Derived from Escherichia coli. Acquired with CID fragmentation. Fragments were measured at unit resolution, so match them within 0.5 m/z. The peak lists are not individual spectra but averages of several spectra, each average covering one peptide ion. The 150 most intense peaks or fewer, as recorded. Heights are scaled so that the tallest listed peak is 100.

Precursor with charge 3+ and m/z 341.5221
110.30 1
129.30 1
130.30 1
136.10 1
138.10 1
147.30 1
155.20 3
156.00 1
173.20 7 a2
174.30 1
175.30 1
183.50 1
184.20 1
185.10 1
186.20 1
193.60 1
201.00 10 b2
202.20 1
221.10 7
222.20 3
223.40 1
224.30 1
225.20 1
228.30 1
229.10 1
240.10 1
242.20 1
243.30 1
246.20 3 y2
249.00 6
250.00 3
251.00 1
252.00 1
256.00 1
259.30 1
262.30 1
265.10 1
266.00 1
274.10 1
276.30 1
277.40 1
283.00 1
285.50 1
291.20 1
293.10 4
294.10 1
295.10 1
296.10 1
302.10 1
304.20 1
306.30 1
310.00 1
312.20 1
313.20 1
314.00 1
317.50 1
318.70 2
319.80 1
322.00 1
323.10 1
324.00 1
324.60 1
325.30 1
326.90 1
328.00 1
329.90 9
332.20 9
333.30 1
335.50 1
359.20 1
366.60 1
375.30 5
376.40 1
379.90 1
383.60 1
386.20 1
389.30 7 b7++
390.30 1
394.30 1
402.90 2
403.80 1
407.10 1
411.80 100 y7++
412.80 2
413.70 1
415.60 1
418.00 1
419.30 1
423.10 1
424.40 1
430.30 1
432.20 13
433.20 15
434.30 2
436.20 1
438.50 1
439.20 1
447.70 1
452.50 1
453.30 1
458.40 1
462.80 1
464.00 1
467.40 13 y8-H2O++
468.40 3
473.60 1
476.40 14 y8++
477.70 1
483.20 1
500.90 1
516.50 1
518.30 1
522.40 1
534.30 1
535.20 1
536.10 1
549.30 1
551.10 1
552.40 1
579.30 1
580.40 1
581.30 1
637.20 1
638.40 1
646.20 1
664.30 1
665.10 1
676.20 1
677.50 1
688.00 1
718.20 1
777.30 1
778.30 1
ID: AEGKDYIVK
P(correct): 99%
Bonds covered: 3 of 8 | Protein match: Ribosome-binding ATPase YchF (ychF, P0ABU2) | Protein positions: 344-352 | Order taken from the database: G3-I7, V8-K9